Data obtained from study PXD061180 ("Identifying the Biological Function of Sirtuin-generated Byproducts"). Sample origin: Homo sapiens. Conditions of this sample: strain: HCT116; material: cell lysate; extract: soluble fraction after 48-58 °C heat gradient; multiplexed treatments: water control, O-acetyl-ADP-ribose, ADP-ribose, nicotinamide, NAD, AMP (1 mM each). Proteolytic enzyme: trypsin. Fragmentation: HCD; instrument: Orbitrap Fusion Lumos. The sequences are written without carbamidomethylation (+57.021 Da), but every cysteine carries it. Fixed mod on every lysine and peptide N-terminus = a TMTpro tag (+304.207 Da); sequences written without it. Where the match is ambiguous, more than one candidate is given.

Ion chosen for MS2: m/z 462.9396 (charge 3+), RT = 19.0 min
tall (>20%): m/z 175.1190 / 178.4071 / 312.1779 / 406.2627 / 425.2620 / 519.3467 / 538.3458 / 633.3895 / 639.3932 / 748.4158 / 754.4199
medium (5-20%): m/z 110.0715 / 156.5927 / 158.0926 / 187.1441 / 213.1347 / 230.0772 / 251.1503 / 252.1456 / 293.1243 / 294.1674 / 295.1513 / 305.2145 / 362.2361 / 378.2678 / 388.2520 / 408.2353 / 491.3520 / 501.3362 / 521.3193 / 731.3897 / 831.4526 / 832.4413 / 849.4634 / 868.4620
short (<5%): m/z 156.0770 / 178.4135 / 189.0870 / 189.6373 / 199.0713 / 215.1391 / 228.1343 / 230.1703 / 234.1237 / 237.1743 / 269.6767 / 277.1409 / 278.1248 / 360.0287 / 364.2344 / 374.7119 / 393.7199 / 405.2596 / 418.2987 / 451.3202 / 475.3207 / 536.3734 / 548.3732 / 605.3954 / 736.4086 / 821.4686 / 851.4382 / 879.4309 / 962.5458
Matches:
- TLNDTLLHR: very high, 99%
Theoretical neutral mass: 1385.7952 Da | Intensity explained: 81% | Bonds covered: 8 of 8 | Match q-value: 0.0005 | Organism: Homo sapiens | Residues whose order the peaks leave open: none
Matched peaks: {"110.0715": "H immonium", "156.5927": "y2^2", "158.0926": "y1-NH3", "175.1190": "y1", "187.1441": "internal TL-CO", "213.1347": "y3^2", "215.1391": "internal TL", "228.1343": "internal LN", "230.0772": "internal ND", "251.1503": "internal LH", "252.1456": "y6^3", "269.6767": "y4^2", "294.1674": "y2-H2O", "295.1513": "y2-NH3", "305.2145": "cleaved tag", "312.1779": "y2", "364.2344": "internal LLH", "378.2678": "a1", "406.2627": "b1", "408.2353": "y3-NH3", "425.2620": "y3", "491.3520": "a2", "501.3362": "b2-H2O", "519.3467": "b2", "521.3193": "y4-NH3", "538.3458": "y4", "605.3954": "a3", "633.3895": "b3", "639.3932": "y5", "731.3897": "b4-NH3", "736.4086": "y6-H2O", "748.4158": "b4", "754.4199": "y6", "821.4686": "a5", "831.4526": "b5-H2O", "832.4413": "b5-NH3", "849.4634": "b5", "851.4382": "y7-NH3", "868.4620": "y7", "962.5458": "b6"}